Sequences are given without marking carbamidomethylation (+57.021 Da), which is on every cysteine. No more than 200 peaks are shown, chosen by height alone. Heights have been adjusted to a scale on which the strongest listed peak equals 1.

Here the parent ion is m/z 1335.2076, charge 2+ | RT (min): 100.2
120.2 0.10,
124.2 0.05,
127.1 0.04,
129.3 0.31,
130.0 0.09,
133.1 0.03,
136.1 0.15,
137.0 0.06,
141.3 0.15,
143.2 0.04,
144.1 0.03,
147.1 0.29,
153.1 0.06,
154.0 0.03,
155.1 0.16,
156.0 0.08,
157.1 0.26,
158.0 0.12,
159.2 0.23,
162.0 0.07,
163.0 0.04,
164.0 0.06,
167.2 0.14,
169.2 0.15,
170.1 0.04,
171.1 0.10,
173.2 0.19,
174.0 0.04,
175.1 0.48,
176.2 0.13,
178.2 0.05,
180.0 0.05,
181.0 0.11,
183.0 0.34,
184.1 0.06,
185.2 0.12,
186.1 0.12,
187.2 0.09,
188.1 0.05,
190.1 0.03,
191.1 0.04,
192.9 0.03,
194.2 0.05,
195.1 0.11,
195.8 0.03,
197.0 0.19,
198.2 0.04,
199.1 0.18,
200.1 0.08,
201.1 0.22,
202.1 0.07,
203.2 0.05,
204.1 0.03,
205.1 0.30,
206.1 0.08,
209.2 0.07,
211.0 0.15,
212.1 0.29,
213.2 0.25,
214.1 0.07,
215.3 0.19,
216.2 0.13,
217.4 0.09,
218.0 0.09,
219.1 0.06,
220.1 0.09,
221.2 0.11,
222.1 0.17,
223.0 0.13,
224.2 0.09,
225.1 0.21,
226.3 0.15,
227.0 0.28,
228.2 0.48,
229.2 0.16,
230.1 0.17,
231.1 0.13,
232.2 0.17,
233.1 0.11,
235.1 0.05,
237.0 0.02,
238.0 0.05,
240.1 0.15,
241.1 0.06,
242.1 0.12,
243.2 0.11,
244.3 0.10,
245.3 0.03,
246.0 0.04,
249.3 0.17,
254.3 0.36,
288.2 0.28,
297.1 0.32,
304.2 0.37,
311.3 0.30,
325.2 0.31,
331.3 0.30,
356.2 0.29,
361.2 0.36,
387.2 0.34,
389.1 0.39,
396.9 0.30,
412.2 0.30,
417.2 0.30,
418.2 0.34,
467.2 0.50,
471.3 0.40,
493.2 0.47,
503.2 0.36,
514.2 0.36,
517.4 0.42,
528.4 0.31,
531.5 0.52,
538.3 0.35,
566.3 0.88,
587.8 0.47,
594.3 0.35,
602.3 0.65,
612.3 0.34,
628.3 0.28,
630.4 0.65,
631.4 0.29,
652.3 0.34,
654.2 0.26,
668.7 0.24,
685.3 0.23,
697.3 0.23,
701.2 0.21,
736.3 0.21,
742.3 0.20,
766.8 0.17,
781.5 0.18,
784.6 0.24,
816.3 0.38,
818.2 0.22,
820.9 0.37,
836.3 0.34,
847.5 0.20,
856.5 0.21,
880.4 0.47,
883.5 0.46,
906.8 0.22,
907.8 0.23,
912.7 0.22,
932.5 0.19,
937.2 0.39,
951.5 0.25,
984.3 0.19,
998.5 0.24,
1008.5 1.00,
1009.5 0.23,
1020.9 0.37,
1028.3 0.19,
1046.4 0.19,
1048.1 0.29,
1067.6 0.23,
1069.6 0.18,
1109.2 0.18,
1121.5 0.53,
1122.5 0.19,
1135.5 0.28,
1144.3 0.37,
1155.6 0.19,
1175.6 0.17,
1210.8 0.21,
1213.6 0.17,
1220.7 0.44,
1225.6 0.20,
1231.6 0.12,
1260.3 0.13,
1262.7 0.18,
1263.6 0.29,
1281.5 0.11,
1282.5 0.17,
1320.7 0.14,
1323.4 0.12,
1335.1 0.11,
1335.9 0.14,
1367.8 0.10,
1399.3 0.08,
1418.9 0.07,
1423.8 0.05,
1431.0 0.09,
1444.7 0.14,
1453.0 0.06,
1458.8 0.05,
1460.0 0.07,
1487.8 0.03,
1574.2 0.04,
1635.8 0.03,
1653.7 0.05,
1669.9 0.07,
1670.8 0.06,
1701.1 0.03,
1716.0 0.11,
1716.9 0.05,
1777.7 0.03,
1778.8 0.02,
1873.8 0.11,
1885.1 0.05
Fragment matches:
a2 129.3
imm. Y 136.1
b2 157.1
y1 175.1
y2-H2O 228.2
a3 242.1
b4 417.2
y5 594.3
a7 602.3
b7-H2O 612.3
b7 630.4
b7 iso1 631.4
y9 880.4
b10 883.5
y10 951.5
y11 1008.5
y11 iso1 1009.5
y12 1121.5
y12 iso1 1122.5
y13 1220.7
y15 1418.9
b19-H2O 1701.1
y18 1716.0
y18 iso1 1716.9
Best hit: GVLM(ox)GGVPGVAPAEVVVIGAGTAGYNAAR
Conf.: secure, 99%
Modified residues: oxidation on M4 | Chemical formula: C117H193N33O36S | Cleavages seen: 13 of 28 | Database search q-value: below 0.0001 | Protein: Alanine dehydrogenase (ald, A0QVQ8) | Location: 157-185 | Neutral mass: 2668.401 Da | Residues whose order the peaks leave open: G1-V2, L3-M4, G5-V7, P8-V10, P12-E14, G21-G24, Y25-A28

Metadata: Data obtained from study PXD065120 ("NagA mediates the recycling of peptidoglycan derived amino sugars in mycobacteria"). Sample source (organism): Mycolicibacterium smegmatis. Experimental condition: material: whole cells; medium: Middlebrook 7H9; time: mid-exponential phase (OD600 0.8); genotype: wild type. Protein digestion was performed with trypsin. Instrument of acquisition: Orbitrap Fusion. Fragment m/z values are accurate only to about 0.5.